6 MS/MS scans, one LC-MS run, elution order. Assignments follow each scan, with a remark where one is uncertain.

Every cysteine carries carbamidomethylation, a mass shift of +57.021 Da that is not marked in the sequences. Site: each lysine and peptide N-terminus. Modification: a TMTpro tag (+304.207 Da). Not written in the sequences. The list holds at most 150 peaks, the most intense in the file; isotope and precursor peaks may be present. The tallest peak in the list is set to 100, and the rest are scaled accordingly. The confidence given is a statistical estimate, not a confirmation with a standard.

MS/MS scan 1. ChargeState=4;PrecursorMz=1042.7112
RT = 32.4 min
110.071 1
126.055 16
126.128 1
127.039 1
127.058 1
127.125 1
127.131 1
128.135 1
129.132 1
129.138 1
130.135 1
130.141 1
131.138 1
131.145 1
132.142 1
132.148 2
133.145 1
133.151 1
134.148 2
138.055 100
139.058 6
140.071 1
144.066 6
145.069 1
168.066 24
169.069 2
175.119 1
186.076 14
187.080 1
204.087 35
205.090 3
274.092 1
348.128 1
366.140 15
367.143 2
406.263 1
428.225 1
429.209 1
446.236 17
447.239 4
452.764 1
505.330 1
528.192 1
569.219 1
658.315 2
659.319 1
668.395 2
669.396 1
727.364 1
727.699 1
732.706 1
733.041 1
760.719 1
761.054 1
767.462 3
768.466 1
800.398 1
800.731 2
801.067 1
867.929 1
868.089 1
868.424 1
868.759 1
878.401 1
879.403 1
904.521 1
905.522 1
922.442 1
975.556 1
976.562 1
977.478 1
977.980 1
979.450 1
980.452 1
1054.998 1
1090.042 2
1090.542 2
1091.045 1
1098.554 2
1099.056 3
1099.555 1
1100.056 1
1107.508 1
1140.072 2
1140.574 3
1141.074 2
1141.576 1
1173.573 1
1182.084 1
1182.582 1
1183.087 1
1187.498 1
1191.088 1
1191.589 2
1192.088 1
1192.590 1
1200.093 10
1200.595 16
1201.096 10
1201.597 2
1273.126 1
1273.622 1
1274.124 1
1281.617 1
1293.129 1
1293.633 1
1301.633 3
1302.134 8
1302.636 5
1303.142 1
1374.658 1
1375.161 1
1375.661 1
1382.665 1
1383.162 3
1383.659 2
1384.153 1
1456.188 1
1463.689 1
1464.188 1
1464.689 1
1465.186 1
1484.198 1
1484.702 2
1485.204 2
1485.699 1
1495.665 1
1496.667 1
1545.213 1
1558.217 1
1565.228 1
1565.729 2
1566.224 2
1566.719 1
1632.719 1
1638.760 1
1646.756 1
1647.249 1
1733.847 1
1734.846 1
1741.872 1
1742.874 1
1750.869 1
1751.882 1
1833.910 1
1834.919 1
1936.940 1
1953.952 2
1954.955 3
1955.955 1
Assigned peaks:
  446.236 y4
  658.315 y6 +PD
  505.330 b2 +TV
  668.395 b3 +Y
  767.462 b4 +V
  904.521 b5 +H
  428.225 y4-H2O
  138.055 ox HexNAc fragment
  144.066 ox HexNAc fragment
  168.066 ox HexNAc-2H2O
  186.076 ox HexNAc-H2O
  204.087 ox HexNAc
  366.140 ox HexHexNAc
  800.398 Y1+++
  1098.554 Y0++
  1200.093 Y1++
  1301.633 Y2++
  1382.665 Y3++
  126.128 tag reporter
  127.125 tag reporter
  127.131 tag reporter
  128.135 tag reporter
  129.132 tag reporter
  129.138 tag reporter
  130.135 tag reporter
  130.141 tag reporter
  131.138 tag reporter
  131.145 tag reporter
  132.142 tag reporter
  132.148 tag reporter
  133.145 tag reporter
  133.151 tag reporter
  134.148 tag reporter
  139.058 ox HexNAc fragment 13C
  145.069 ox HexNAc fragment 13C
  169.069 ox HexNAc-2H2O 13C
  187.080 ox HexNAc-H2O 13C
  205.090 ox HexNAc 13C
  367.143 ox HexHexNAc 13C
  447.239 y4 13C
  659.319 y6 13C
  669.396 b3 13C
  768.466 b4 13C
  800.731 Y1+++ 13C
  801.067 Y1+++ 13C2
  905.522 b5 13C
  1099.056 Y0++ 13C
  1099.555 Y0++ 13C2
  1100.056 Y0++ 13C3
  1200.595 Y1++ 13C
  1201.096 Y1++ 13C2
  1201.597 Y1++ 13C3
  1302.134 Y2++ 13C
  1302.636 Y2++ 13C2
  1303.142 Y2++ 13C3
  1383.162 Y3++ 13C
  1383.659 Y3++ 13C2
  1384.153 Y3++ 13C3
Likeliest peptide: TVYVHANQTGYPDPSSR plus an N-glycan near 1972 Da; its composition is open, probability 90%

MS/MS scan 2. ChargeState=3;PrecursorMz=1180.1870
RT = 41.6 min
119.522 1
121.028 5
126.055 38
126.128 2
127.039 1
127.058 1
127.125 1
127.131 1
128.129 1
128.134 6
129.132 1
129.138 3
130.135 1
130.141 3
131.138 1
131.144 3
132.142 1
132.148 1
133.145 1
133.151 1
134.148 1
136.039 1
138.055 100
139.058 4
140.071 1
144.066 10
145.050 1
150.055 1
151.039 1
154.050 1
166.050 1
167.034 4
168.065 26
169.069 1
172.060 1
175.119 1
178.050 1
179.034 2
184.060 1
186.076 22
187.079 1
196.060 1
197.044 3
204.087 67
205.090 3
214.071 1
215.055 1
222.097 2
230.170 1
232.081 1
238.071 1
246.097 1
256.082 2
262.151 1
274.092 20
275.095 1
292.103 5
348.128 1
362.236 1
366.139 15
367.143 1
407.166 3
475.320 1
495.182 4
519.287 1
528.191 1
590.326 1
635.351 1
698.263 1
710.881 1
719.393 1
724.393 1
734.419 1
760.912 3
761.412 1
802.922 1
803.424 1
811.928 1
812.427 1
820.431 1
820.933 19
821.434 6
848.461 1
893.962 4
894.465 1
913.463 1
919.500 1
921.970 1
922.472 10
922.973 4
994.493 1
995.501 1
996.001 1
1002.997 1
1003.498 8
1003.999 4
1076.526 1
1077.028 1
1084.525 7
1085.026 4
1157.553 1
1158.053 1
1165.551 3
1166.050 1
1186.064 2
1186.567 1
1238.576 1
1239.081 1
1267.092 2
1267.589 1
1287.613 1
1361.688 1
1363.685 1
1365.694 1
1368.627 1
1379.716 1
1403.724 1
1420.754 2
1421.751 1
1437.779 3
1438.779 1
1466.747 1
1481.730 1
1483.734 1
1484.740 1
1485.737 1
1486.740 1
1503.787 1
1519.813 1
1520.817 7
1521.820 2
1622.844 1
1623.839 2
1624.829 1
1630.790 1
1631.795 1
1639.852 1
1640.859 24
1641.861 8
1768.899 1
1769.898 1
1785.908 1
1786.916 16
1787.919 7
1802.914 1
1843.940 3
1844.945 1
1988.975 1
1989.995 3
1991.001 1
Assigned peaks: no ion series assigned
Likeliest peptide: none found

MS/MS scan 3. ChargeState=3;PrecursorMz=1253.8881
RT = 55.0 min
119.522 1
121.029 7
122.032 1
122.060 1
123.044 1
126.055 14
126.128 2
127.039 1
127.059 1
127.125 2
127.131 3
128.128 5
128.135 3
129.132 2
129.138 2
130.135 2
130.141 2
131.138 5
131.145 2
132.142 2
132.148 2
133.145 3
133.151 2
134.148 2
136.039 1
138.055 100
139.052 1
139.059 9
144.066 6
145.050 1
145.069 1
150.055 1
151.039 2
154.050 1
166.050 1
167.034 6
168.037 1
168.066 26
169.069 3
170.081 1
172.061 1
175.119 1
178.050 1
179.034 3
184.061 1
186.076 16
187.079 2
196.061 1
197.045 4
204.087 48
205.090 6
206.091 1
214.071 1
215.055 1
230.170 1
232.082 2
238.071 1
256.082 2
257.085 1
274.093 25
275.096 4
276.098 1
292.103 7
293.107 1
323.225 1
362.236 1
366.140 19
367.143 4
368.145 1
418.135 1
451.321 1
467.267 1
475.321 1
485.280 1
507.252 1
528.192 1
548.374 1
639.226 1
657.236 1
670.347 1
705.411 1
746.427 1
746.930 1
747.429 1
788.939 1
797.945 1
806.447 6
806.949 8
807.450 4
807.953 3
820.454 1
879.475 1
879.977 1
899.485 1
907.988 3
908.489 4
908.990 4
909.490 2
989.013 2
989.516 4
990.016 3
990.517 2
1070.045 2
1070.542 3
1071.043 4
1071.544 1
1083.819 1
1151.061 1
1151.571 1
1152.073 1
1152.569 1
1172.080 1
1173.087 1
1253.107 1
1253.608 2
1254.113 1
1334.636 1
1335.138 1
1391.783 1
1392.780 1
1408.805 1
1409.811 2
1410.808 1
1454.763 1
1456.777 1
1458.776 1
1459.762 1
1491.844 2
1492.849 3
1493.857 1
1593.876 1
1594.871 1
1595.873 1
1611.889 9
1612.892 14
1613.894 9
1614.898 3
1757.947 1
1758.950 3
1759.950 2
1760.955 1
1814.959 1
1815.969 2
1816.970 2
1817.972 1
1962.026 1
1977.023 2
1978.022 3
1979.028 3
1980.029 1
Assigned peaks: no ion series assigned
Likeliest peptide: unknown

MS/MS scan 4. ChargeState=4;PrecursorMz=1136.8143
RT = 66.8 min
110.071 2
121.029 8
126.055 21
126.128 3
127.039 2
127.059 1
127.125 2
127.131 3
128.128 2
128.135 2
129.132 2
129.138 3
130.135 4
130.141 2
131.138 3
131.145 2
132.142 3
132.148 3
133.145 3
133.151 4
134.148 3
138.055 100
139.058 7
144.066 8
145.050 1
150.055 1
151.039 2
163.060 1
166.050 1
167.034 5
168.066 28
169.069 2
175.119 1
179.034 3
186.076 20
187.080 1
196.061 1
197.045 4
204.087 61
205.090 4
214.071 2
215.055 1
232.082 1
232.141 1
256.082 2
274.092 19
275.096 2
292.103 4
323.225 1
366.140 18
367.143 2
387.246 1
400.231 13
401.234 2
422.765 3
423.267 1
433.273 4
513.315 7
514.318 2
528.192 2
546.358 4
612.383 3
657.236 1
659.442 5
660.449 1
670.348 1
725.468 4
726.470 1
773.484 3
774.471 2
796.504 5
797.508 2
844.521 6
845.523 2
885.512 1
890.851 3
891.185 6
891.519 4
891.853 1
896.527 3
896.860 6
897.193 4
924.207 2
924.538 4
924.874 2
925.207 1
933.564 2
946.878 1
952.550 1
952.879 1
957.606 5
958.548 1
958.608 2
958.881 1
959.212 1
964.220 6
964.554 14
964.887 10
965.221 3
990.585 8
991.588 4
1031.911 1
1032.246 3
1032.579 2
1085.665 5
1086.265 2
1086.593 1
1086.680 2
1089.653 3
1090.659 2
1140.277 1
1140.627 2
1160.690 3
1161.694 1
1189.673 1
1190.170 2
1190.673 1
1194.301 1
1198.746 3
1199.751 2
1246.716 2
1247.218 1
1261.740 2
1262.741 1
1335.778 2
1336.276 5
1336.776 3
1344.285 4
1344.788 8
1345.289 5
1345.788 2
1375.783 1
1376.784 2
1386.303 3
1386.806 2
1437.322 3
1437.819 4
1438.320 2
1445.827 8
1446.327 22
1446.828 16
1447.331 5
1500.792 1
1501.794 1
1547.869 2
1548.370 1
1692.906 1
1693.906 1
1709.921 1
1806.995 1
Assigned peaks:
  175.119 y1 +R
  400.231 y4 +PAG
  513.315 y5 +L
  612.383 y6 +V
  725.468 y7 +L
  796.504 y8 +A
  933.564 y9 +H
  990.585 y10 +G
  1089.653 y11 +V
  1160.690 y12 +A
  1261.740 y13 +T
  1375.783 y14 +N
  433.273 b1 +Q
  546.358 b2 +L
  659.442 b3 +I
  773.484 b4 +N
  844.521 b5 +A
  957.606 b6 +L
  1085.665 b7 +Q
  1198.746 b8 +I
  138.055 ox HexNAc fragment
  144.066 ox HexNAc fragment
  168.066 ox HexNAc-2H2O
  186.076 ox HexNAc-H2O
  204.087 ox HexNAc
  274.092 ox NeuAc-H2O
  292.103 ox NeuAc
  366.140 ox HexHexNAc
  528.192 ox Hex2HexNAc
  657.236 ox HexHexNAcNeuAc
  896.527 Y0+++
  964.220 Y1+++
  1031.911 Y2+++
  1344.285 Y0++
  1445.827 Y1++
  110.071 imm. H
  126.128 tag reporter
  127.125 tag reporter
  127.131 tag reporter
  128.128 tag reporter
  128.135 tag reporter
  129.132 tag reporter
  129.138 tag reporter
  130.135 tag reporter
  130.141 tag reporter
  131.138 tag reporter
  131.145 tag reporter
  132.142 tag reporter
  132.148 tag reporter
  133.145 tag reporter
  133.151 tag reporter
  134.148 tag reporter
  139.058 ox HexNAc fragment 13C
  169.069 ox HexNAc-2H2O 13C
  187.080 ox HexNAc-H2O 13C
  205.090 ox HexNAc 13C
  275.096 ox NeuAc-H2O 13C
  367.143 ox HexHexNAc 13C
  401.234 y4 13C
  514.318 y5 13C
  660.449 b3 13C
  726.470 y7 13C
  797.508 y8 13C
  845.523 b5 13C
  896.860 Y0+++ 13C
  897.193 Y0+++ 13C2
  958.608 b6 13C
  964.554 Y1+++ 13C
  964.887 Y1+++ 13C2
  965.221 Y1+++ 13C3
  991.588 y10 13C
  1032.246 Y2+++ 13C
  1032.579 Y2+++ 13C2
  1090.659 y11 13C
  1161.694 y12 13C
  1199.751 b8 13C
  1262.741 y13 13C
  1344.788 Y0++ 13C
  1345.289 Y0++ 13C2
  1345.788 Y0++ 13C3
  1376.784 y14 13C
  1446.327 Y1++ 13C
  1446.828 Y1++ 13C2
  1447.331 Y1++ 13C3
Likeliest peptide: QLINALQINNTAVGHALVLPAGR with an N-glycan of about 1857 Da, composition not settled, probability 90%

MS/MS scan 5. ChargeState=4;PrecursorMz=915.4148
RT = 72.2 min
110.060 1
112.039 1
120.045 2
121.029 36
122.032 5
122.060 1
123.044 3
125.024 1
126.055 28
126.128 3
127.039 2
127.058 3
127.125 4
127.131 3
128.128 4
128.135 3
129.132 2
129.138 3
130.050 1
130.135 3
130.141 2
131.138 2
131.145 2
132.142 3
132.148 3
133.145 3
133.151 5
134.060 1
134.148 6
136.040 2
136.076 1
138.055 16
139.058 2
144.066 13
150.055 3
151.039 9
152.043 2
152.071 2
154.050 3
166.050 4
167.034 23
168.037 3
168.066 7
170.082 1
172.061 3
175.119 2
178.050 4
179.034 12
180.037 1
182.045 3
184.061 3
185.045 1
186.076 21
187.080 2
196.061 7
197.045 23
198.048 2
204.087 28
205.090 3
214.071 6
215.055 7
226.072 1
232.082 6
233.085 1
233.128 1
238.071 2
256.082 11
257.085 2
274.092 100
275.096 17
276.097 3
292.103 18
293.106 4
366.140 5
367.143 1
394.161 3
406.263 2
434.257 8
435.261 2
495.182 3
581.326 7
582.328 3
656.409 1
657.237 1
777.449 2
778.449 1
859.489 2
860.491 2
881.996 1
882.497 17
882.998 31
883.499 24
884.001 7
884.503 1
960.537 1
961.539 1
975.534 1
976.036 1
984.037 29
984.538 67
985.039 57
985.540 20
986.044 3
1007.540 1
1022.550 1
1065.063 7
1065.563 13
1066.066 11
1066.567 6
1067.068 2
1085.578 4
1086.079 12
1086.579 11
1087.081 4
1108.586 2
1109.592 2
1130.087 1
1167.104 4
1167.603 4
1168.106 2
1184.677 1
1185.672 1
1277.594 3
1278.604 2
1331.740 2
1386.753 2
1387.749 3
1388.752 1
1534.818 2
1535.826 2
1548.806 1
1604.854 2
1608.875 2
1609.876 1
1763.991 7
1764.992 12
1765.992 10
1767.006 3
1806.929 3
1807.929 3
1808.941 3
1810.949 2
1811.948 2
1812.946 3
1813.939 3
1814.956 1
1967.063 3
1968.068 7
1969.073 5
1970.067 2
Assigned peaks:
  175.119 y1 +R
  656.409 y6
  434.257 b1 +E
  581.326 b2 +F
  777.449 b4 +PV
  1007.540 b6 +TE
  1108.586 b7 +T
  406.263 a1
  138.055 ox HexNAc fragment
  144.066 ox HexNAc fragment
  168.066 ox HexNAc-2H2O
  186.076 ox HexNAc-H2O
  204.087 ox HexNAc
  274.092 ox NeuAc-H2O
  292.103 ox NeuAc
  366.140 ox HexHexNAc
  657.237 ox HexHexNAcNeuAc
  882.497 Y0++
  984.037 Y1++
  1763.991 Y0
  1967.063 Y1
  126.128 tag reporter
  127.125 tag reporter
  127.131 tag reporter
  128.128 tag reporter
  128.135 tag reporter
  129.132 tag reporter
  129.138 tag reporter
  130.135 tag reporter
  130.141 tag reporter
  131.138 tag reporter
  131.145 tag reporter
  132.142 tag reporter
  132.148 tag reporter
  133.145 tag reporter
  133.151 tag reporter
  134.148 tag reporter
  139.058 ox HexNAc fragment 13C
  187.080 ox HexNAc-H2O 13C
  205.090 ox HexNAc 13C
  275.096 ox NeuAc-H2O 13C
  276.097 ox NeuAc-H2O 13C2
  293.106 ox NeuAc 13C
  367.143 ox HexHexNAc 13C
  435.261 b1 13C
  582.328 b2 13C
  778.449 b4 13C
  882.998 Y0++ 13C
  883.499 Y0++ 13C2
  884.001 Y0++ 13C3
  984.538 Y1++ 13C
  985.039 Y1++ 13C2
  985.540 Y1++ 13C3
  1109.592 b7 13C
  1764.992 Y0 13C
  1765.992 Y0 13C2
  1767.006 Y0 13C3
  1968.068 Y1 13C
  1969.073 Y1 13C2
  1970.067 Y1 13C3
Likeliest peptide: EFPVTETPLVTAR with O-linked sugar of composition HexNAc2Hex2NeuAc4 (+1894.646 Da) (unlocalised), probability 90%

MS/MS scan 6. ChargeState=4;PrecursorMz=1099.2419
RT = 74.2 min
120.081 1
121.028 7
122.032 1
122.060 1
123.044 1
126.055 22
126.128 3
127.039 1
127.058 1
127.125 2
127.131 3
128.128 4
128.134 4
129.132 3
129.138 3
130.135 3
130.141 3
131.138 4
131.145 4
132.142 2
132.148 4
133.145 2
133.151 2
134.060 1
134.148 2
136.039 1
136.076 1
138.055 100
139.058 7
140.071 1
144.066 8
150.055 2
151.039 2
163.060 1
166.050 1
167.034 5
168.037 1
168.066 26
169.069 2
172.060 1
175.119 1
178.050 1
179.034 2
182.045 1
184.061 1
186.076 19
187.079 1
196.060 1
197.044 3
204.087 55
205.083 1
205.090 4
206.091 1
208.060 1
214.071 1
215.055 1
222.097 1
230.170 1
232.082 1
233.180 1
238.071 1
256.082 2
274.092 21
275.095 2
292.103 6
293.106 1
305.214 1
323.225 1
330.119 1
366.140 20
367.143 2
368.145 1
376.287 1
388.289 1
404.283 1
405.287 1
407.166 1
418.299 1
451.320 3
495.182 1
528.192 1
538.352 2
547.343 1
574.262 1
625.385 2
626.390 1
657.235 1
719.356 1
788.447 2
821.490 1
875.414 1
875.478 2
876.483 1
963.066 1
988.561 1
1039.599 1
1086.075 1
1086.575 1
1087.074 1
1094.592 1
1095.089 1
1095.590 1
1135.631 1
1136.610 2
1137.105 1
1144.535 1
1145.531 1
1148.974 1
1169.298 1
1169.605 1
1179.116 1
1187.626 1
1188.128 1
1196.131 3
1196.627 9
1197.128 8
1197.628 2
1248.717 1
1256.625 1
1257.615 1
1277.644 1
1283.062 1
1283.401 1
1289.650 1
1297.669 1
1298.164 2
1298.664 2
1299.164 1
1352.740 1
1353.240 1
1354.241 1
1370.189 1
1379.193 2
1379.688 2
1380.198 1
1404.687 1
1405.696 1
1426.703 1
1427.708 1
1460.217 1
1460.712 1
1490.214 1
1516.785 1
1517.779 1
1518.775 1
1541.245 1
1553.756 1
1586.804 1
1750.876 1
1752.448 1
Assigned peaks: no ion series assigned
Likeliest peptide: none found

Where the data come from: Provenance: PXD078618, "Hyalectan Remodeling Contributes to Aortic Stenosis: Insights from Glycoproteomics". Organism(s): Homo sapiens. Glycoproteomic profiling of human aortic valve leaflets to study extracellular matrix and proteoglycan (hyalectan) remodeling in calcific aortic valve disease. Control valves from transplant donors were compared with noncalcified and calcified regions of diseased valves, multiplexed by TMTpro labelling with a pooled reference channel. Sample details: material: aortic valve leaflet; extract: guanidine HCl extract, glycopeptide enriched (HILIC-Z); multiplexed groups: control valve, noncalcified and calcified regions of diseased valve, pooled reference. enzyme=trypsin. Mass spectrometer: Orbitrap Ascend. Fragmentation method: HCD.